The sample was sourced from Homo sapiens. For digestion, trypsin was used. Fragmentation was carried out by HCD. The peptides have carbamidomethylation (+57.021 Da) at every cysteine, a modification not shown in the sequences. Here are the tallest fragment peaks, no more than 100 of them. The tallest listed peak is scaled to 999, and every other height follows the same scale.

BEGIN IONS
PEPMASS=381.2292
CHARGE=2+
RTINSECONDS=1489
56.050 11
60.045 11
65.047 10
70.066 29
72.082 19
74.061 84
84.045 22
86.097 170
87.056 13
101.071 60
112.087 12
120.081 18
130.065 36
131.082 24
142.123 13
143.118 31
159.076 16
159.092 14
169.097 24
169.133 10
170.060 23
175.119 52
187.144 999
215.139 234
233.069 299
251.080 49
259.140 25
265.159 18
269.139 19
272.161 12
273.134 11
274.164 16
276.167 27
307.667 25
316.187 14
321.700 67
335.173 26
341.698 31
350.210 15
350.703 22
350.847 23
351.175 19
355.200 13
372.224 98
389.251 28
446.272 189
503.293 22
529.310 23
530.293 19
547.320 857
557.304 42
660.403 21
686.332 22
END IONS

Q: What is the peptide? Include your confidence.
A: TLTGLTR, 0.99

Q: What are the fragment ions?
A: {"74.061": "a1", "86.097": "imm L/I", "112.087": "imm R-NH3", "131.082": "internal TG-CO", "159.076": "internal TG", "175.119": "y1", "187.144": "a2", "215.139": "b2", "259.140": "y2-NH3", "265.159": "y5-H2O^2+", "272.161": "internal LTG", "274.164": "y5^2+", "276.167": "y2", "316.187": "b3", "321.700": "y6-H2O^2+", "355.200": "b4-H2O", "372.224": "parent-H2O^2+", "389.251": "y3", "446.272": "y4", "529.310": "y5-H2O", "530.293": "y5-NH3", "547.320": "y5", "660.403": "y6"}

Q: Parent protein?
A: Fibronectin (FN1, P02751), residues 2249 to 2255.

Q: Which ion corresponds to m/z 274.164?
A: At m/z 274.164 the ion is y5^2+, which denotes the last 5 residues (TGLTR), charge 2+.

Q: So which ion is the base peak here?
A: What appears at m/z 187.144 is a2, namely the first 2 residues (TL), charge 1+, minus CO.

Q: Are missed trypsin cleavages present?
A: Zero missed sites.